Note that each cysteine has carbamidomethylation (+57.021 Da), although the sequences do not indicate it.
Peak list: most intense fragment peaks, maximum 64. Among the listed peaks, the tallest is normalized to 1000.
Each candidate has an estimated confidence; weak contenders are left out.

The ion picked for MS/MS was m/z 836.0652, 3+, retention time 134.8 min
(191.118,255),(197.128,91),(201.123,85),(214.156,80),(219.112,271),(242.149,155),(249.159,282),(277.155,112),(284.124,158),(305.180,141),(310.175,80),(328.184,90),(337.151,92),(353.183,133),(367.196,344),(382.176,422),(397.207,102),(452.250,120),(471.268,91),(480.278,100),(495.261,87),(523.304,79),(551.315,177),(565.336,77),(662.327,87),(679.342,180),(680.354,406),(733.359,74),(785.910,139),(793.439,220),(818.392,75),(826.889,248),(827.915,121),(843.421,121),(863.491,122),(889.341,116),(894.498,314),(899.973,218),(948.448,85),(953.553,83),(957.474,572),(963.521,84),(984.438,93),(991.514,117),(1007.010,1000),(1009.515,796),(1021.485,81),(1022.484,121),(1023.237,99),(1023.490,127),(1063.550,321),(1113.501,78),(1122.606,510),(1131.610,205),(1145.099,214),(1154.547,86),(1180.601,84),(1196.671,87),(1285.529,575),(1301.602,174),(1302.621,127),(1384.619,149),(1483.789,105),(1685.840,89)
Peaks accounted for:
y2	310.175
y3	367.196
y4	480.278
y5	551.315
y6	680.354
y7	793.439
y8	894.498
y9	1009.515
y10	1122.606
b3	284.124
b4	397.207
b7	679.342
b10	984.438
b11	1113.501
b13	1285.529
b14	1384.619
y9-H2O	991.514
y15-H2O++	818.392
b7-NH3	662.327
int ALG	242.149
int DVL	328.184
Top hit: GPELGPQSSMEGDVLDTLEALGYK, secure, 99%
Chemical formula: C108H172N26O40S | Precursor error: -8.3 ppm | Explained intensity: 40% | Bonds covered: 15 of 23 | Measured neutral mass: 2505.174 Da

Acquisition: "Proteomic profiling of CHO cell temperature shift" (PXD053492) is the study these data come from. Sample species: Cricetulus griseus. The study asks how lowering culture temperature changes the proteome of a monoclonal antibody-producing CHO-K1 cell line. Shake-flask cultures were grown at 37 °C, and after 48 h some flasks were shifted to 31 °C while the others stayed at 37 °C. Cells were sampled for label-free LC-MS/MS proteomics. Conditions of this sample: strain: CHO-K1 (monoclonal antibody producing); material: cells; medium: SFM-II; treatment: 37 °C (no shift). Digestion: trypsin. Tandem mass spectra were obtained on Orbitrap Eclipse by means of HCD fragmentation.